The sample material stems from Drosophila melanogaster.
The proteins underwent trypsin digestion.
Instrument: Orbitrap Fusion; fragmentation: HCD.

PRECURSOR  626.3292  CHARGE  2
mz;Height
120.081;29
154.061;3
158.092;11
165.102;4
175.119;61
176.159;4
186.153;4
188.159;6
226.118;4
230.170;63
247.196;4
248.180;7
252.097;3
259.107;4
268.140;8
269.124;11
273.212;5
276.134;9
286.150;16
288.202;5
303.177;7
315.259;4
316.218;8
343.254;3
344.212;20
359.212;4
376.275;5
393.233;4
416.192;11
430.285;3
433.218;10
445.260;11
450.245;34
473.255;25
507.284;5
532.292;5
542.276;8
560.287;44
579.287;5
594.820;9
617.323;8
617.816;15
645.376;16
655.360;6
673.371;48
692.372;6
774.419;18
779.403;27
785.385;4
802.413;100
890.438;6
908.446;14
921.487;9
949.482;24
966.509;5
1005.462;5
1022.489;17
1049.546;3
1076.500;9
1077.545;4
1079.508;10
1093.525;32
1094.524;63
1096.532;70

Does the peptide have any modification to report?
Modified: yes (a TMT 6/10/11-plex tag on the N-terminus).

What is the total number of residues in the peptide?
Its length is 8 residues.

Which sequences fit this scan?
[TMT6plex]-NESLEFQR
Confidence in the match: very strong

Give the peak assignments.
802.413 b5+
230.170 intact tag
175.119 y1+
673.371 b4+
560.287 b3+
450.245 y3+
120.081 immonium F
779.403 y6+
473.255 b2+
949.482 b6+
344.212 b1+
774.419 a5+
645.376 a4+
286.150 y2-NH3+
617.816 prec-NH3++
908.446 y7+
158.092 y1-NH3+
445.260 a2+
433.218 y3-NH3+
276.134 int(FQ)
921.487 a6+
617.323 prec-H2O++
542.276 b3-H2O+
316.218 a1+
303.177 y2+
692.372 y5+
890.438 y7-H2O+
655.360 b4-H2O+
579.287 y4+
532.292 a3+
1077.545 b7+
785.385 b5-NH3+
1049.546 a7+

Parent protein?
Cytoplasmic aconitate hydratase (Irp-1A, Q9NFX3), residues 148 to 155.

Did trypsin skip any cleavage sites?
There are none.

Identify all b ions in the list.
b1, b2, b3, b4, b5, b6 and b7.